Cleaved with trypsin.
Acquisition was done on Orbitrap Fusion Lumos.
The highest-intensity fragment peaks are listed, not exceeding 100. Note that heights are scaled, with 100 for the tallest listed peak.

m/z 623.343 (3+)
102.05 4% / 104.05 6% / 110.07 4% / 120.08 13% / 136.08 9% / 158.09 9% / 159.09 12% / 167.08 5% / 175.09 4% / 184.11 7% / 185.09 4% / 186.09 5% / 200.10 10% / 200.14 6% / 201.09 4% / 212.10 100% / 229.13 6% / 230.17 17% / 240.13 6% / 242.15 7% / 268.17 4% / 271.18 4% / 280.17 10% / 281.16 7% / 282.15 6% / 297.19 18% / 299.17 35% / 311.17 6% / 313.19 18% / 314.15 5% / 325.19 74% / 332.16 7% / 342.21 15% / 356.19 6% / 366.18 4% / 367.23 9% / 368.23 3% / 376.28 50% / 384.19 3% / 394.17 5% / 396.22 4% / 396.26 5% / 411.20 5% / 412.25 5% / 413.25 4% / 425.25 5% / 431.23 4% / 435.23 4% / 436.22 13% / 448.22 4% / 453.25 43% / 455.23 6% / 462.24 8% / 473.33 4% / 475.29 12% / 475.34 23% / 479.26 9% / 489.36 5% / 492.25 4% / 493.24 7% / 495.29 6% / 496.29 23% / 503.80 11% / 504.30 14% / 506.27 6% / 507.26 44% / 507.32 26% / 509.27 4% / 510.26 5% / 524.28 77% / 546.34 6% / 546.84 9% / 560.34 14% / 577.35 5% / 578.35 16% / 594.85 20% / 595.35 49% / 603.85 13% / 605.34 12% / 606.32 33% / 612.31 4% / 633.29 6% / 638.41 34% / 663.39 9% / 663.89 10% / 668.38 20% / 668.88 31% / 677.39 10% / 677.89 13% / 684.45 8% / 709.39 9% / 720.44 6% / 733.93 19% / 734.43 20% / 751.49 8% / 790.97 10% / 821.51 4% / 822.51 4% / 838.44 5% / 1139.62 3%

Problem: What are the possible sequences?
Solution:
* NALPSFVSDWLYVK[+229.1629] (99%)

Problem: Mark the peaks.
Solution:
ion	m/z
imm F	120.08
imm Y	136.08
a2	158.09
imm W	159.09
b2	186.09
whole tag	230.17
a3	271.18
b3-H2O	281.16
b3-NH3	282.15
b3	299.17
a4	368.23
y1	376.28
b4	396.22
y2	475.34
b6-H2O	612.31
y3	638.41
y4	751.49
y7	1139.62

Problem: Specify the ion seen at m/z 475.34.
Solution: m/z 475.34 = y2; the last 2 residues (VK), charge 1+.

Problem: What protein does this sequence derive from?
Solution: Flavin-containing monooxygenase (LOC101086441, A0ABI7WA93), residues 245 to 258.